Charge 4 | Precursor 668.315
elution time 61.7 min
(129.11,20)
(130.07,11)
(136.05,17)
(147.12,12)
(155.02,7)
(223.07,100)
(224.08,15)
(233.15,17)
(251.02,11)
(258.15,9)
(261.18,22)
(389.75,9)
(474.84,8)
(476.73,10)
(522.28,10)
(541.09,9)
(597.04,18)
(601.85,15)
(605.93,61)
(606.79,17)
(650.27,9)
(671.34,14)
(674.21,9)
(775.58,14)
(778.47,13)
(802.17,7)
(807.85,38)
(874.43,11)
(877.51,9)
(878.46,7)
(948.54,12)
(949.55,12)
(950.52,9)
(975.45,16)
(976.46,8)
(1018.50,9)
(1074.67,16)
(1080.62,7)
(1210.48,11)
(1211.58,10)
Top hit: SYPGVMHSTNQEEMMAVKDFLQK, confident
Formula: C115H180N30O37S3
Calculated monoisotopic mass: 2669.2288 Da
Bond coverage: 9 of 22
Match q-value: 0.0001
Identified fragments:
(129.11,20) y1-H2O
(130.07,11) ?
(136.05,17) imm Y
(147.12,12) y1
(155.02,7) ?
(223.07,100) a2
(224.08,15) ?
(233.15,17) b2-H2O
(251.02,11) b2
(258.15,9) y2-NH3
(261.18,22) ?
(389.75,9) y6++
(474.84,8) y8++
(476.73,10) ?
(522.28,10) ?
(541.09,9) ?
(597.04,18) ?
(601.85,15) b11++
(605.93,61) y10++
(606.79,17) ?
(650.27,9) y5
(671.34,14) ?
(674.21,9) ?
(775.58,14) ?
(778.47,13) y6
(802.17,7) ?
(807.85,38) y21+++
(874.43,11) ?
(877.51,9) y7
(878.46,7) ?
(948.54,12) y8
(949.55,12) ?
(950.52,9) ?
(975.45,16) ?
(976.46,8) ?
(1018.50,9) y17++
(1074.67,16) ?
(1080.62,7) ?
(1210.48,11) y10 or y21++
(1211.58,10) ?

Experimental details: Origin (species): Xenopus laevis. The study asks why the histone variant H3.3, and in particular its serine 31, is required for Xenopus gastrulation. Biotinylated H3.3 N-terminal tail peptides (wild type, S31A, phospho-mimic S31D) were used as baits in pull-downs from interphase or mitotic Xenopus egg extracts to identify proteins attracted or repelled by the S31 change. Conditions of this sample: material: egg extract; extract: biotinylated H3.3 N-terminal tail peptide pull-down, streptavidin beads. The proteins had been digested by trypsin. These are HCD spectra acquired on Orbitrap Fusion. The fragment scans are low resolution (about ±0.5 m/z).